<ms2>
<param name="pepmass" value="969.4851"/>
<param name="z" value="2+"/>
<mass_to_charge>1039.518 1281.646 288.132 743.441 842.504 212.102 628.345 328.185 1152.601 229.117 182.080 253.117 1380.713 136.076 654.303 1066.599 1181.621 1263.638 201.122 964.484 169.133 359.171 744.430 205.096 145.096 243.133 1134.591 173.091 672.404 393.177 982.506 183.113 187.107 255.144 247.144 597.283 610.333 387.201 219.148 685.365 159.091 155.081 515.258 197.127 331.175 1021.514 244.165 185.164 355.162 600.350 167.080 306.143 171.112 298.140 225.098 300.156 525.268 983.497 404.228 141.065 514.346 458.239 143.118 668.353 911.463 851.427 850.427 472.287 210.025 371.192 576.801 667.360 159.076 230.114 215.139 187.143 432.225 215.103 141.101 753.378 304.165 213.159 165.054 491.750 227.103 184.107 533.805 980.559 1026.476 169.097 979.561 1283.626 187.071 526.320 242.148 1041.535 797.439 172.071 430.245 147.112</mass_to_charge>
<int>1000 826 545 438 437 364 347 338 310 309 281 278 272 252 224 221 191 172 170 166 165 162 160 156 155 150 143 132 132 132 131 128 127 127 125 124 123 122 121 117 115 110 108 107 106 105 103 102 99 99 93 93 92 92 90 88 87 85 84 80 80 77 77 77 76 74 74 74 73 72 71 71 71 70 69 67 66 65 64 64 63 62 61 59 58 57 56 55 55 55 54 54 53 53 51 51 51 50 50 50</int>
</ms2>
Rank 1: LGFGGPVGPEAGLEVFGTAY (0.99)
Modified residues: none; Elemental formula: C91H132N20O27; Error: -0.7 ppm; Bonds covered: 12 of 19; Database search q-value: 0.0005; Taxon: Mus musculus; Precursor neutral mass: 1936.956 Da; Termini: one end was not made by the enzyme; Residues the ladder does not order: L1-G2, F3-G5, P6-V7, P9-E10, F16-T18
Annotated peaks: [(136.08, "imm. Y"), (143.12, "a(2)"), (171.11, "b(2)"), (182.08, "y(1)"), (212.10, "internal-GGP"), (230.11, "internal-GTA"), (242.15, "internal-AGL"), (253.12, "y(2)"), (288.13, "internal-FGT-H2O"), (298.14, "internal-PEA"), (300.16, "internal-GLE"), (304.17, "internal-VFG"), (306.14, "internal-FGT"), (355.16, "internal-GPEA"), (359.17, "internal-FGGP"), (371.19, "internal-EAGL"), (393.18, "y(4)-H2O"), (404.23, "a(5)"), (432.23, "b(5)"), (597.28, "internal-PEAGLE"), (600.35, "a(7)"), (610.33, "b(7)-H2O"), (628.35, "b(7)"), (667.36, "b(8)-H2O"), (685.37, "b(8)"), (911.46, "b(10)"), (964.48, "b(11)-H2O"), (982.51, "b(11)"), (1021.51, "b(12)-H2O"), (1039.52, "b(12)"), (1134.59, "b(13)-H2O"), (1152.60, "b(13)"), (1263.64, "b(14)-H2O"), (1281.65, "b(14)"), (1380.71, "b(15)")]

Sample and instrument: Taxon: Mus musculus. Conditions of this sample: strain: C57BL/6J; material: testis; time: 8 weeks of age; extract: calmodulin immunoprecipitation eluate. The digesting enzyme was trypsin. The instrument in this experiment was Q Exactive HF. The software merged each recognised isotope cluster into one peak at charge 1.